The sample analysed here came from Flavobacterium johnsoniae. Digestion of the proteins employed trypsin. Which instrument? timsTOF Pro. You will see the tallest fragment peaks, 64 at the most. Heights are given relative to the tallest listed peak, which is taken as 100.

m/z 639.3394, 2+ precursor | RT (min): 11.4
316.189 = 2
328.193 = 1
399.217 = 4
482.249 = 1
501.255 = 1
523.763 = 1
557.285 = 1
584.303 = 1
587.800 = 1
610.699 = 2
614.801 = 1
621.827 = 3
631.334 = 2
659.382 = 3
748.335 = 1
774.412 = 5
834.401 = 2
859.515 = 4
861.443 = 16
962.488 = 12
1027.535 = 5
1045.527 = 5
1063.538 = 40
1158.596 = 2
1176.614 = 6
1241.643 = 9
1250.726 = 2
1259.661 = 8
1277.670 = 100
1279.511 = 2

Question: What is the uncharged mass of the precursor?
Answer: M = (m/z − 1.00728) × 2 = 1276.664 Da.

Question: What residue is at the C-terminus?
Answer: The residue is lysine (K).

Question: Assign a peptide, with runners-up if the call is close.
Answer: TLTTSDEQVRK
Confidence: 99%
Other candidates: none close

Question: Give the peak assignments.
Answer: 316.19: b3, 523.76: y9-NH3²⁺, 557.29: b10-H2O²⁺, 659.38: y5, 748.34: b7, 774.41: y6, 861.44: y7, 962.49: y8, 1045.53: y9-H2O, 1063.54: y9, 1176.61: y10, 1277.67: precursor

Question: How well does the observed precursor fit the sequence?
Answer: Taking 639.3384 as the calculated m/z, the error equals +1.5 ppm.

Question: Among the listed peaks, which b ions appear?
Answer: b3 and b7.

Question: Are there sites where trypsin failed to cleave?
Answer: Missed cleavage count: 1; located after R10.

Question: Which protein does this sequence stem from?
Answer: Cytochrome c oxidase subunit 3 (SAMN05444388_101255, A0A1M5G4Y6), residues 4 to 14.